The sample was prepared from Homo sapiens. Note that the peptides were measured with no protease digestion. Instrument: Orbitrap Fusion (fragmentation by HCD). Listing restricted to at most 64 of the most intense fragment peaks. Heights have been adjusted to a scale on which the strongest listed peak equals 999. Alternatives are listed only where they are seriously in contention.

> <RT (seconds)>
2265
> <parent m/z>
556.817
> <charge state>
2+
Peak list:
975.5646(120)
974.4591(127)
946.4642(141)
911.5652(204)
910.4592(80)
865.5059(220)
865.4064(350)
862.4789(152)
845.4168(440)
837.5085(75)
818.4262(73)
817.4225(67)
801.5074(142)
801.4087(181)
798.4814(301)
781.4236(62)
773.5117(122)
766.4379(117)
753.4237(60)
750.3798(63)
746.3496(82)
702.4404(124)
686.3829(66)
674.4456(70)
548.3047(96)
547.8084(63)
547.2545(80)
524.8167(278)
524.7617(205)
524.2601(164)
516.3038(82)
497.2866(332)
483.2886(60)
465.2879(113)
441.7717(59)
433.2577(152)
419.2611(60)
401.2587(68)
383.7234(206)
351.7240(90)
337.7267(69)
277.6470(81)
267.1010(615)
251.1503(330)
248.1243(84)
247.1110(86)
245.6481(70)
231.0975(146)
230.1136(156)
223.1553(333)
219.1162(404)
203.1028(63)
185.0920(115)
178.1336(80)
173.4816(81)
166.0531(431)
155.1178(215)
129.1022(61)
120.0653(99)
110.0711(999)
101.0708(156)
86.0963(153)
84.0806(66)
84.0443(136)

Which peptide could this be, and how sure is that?
1) HLM[Oxidation]RVLVQT, firm

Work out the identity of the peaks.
{"y1": 120.0653, "y2": 248.1243, "y7": 862.4789, "y8": 975.5646, "b2": 251.1503, "b4^2": 277.6470, "b6": 766.4379, "b6^2": 383.7234, "b7": 865.5059, "b7^2": 433.2577, "b8^2": 497.2866, "y2-H2O": 230.1136, "y2-NH3": 231.0975, "y7-CH4SO": 798.4814, "y8-CH4SO": 911.5652, "b6-CH4SO": 702.4404, "b7-CH4SO": 801.5074, "a2": 223.1553, "a7": 837.5085, "precursor-CH4SO^2": 524.8167, "precursor-H2O^2": 547.8084, "precursor-NH3^2": 548.3047, "imm. Q-NH3": 84.0443, "imm. L/I": 86.0963, "imm. Q": 101.0708, "imm. H": 110.0711}